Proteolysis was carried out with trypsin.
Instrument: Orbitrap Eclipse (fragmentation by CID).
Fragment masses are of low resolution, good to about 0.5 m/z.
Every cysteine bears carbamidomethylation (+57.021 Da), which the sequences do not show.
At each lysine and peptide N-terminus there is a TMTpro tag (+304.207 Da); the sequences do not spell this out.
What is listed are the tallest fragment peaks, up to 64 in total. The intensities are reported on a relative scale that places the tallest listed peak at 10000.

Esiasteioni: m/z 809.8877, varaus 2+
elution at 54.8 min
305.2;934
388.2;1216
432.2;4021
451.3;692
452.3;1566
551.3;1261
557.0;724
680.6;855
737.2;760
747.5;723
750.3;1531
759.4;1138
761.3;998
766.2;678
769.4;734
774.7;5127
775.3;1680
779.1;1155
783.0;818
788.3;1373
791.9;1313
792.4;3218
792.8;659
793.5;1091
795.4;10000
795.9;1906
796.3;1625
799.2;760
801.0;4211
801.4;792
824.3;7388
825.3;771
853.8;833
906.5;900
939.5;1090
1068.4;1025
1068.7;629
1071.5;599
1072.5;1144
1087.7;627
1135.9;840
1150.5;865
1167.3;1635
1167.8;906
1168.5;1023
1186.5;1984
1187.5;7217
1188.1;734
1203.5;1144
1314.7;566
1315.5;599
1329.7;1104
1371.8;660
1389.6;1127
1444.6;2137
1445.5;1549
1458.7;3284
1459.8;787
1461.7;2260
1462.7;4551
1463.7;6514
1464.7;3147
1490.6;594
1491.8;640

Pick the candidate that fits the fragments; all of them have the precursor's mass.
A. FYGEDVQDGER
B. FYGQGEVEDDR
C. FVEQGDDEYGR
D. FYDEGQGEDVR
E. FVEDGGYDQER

Option E. Matches among the b and y ions: 5 for A, 4 for B, 7 for C, 3 for D and 13 for E.

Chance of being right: 0.99
Peak annotations: 432.2 is y3 | 452.3 is b1 | 551.3 is b2 | 680.6 is b3 | 750.3 is y6-NH3 | 795.4 is b4 | 801.0 is p-H2O²⁺ | 824.3 is y7 | 825.3 is y7 13C | 939.5 is y8 | 1068.4 is y9 | 1072.5 is b7 | 1150.5 is y10-NH3 | 1167.3 is y10 | 1187.5 is b8 | 1315.5 is b9 | 1444.6 is b10 | 1445.5 is b10 13C